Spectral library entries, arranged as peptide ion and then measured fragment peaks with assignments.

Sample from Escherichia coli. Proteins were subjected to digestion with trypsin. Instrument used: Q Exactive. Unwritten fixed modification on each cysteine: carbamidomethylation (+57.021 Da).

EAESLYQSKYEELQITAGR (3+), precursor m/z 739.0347
* 159.09=20
* 172.03=13
* 173.09=30 a2
* 175.12=28 y1
* 176.84=13
* 183.08=23 b2-H2O
* 183.83=14
* 197.13=18
* 199.07=19
* 201.09=21 b2
* 201.12=15 int. SL
* 232.14=29 y2
* 254.58=14
* 272.07=12
* 286.06=13
* 296.10=15
* 303.18=23 y3
* 381.14=19
* 399.15=21 b4-H2O
* 404.23=100 y4
* 517.31=95 y5
* 530.24=16 b5
* 645.37=68 y6
* 753.39=19 y13-NH3(2+)
* 758.46=20 y7
* 843.43=25 y14(2+)
* 864.37=16
* 887.50=22 y8
* 910.43=31
* 928.43=22
* 943.48=21 y16(2+)
* 1017.54=17
* 1179.60=28 y10
* 1395.70=21
* 2043.92=16
Estimated confidence: very strong, 99%

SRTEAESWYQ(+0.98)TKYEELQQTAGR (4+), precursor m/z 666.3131
* 187.09=8
* 201.12=8
* 212.10=6
* 215.12=7 y2-NH3
* 215.14=6
* 218.10=8
* 230.15=10 int. TK
* 232.14=31 y2
* 242.15=12 int. LQ
* 244.13=9
* 274.12=12 int. SW
* 288.20=21
* 293.11=12 int. YQ(+0.98)
* 303.18=65 y3
* 321.67=21 y6-H2O(2+)
* 355.07=11
* 359.03=49
* 404.23=100 y4
* 423.30=6
* 429.09=33
* 451.21=7
* 503.30=21
* 514.28=8 y5-H2O
* 515.26=27 y5-NH3
* 532.29=94 y5
* 543.27=9
* 545.27=11 b5
* 562.61=18
* 615.30=8
* 642.34=10 y6-H2O
* 643.32=31 y6-NH3
* 644.31=10
* 645.32=6
* 648.32=7
* 660.34=50 y6
* 674.31=38 b6
* 676.99=7
* 692.34=9
* 700.33=6
* 713.35=7
* 743.33=30 b7-H2O
* 750.37=6
* 759.37=8
* 761.34=50 b7
* 764.37=7
* 774.41=9
* 781.36=7
* 801.36=7
* 816.38=8 b13(2+)
* 849.92=8
* 858.42=11 y14(2+)
* 869.06=7
* 902.46=9 y8
* 918.42=9
* 920.43=10
* 931.41=8
* 943.42=8
* 945.43=30 b15(2+)
* 947.42=46 b8
* 1110.49=25 b9
* 1194.59=11 y10
* 1239.52=11 b10
* 1340.57=10 b11
* 2240.73=8
Estimated confidence: very strong, 98%